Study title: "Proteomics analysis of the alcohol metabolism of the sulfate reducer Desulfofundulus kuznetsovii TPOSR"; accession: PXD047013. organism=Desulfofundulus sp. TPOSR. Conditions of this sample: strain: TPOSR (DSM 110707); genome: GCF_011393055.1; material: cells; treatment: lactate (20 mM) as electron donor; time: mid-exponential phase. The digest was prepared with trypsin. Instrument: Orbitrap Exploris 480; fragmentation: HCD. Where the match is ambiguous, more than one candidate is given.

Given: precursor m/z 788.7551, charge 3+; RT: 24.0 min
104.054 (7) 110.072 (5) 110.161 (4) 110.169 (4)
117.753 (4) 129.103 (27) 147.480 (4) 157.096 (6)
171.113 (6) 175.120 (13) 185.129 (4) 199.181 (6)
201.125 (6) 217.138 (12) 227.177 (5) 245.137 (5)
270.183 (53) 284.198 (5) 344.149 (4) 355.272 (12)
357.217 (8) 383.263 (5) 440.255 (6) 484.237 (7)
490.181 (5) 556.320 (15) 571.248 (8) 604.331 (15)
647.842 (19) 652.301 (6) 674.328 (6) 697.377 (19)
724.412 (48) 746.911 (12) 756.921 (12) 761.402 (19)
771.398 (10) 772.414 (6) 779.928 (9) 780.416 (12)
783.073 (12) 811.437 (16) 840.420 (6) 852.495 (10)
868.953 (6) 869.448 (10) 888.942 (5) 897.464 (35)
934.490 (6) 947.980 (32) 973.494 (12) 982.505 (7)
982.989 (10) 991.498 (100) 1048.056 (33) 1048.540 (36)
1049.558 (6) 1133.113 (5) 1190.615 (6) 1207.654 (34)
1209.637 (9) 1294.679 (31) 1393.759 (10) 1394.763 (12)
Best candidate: VGIISTGDEVVSPEEKPAPGQVR - 99%
PTMs: none; Molecular formula: C102H170N28O36; Theoretical neutral mass: 2363.2333 Da; Share of listed intensity explained: 74%; Bond coverage: 16 of 22; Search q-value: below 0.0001; Residues the ladder does not order: V1-G2, P13-E15, P19-V22
Assigned peaks:
ion	m/z
y(19)++	991.498
b(3)	270.183
y(7)	724.412
y(17)++	897.464
y(11)	1207.654
y(20)++	1048.056
y(18)++	947.980
y(12)	1294.679
a(2)	129.103
y(12)++	647.842
y(13)++	697.377
y(15)++	811.437
y(5)	556.320
y(11)++	604.331
y(1)	175.120
b(20)-NH3++	973.494
precursor-NH3+++	783.073
a(4)	355.272
y(14)++	746.911
y(13) iso1	1394.763
y(13)	1393.759
b(17)++	869.448
y(8)	852.495
y(19)-NH3++	982.989
y(19)-H2O++	982.505
internal II-CO	199.181
y(16)++	868.953
internal IS	201.125
b(2)	157.096
internal GI	171.113
y(11)-NH3	1190.615
internal II	227.177
b(4)	383.263
y(17)-NH3++	888.942
internal GII	284.198
internal DEV	344.149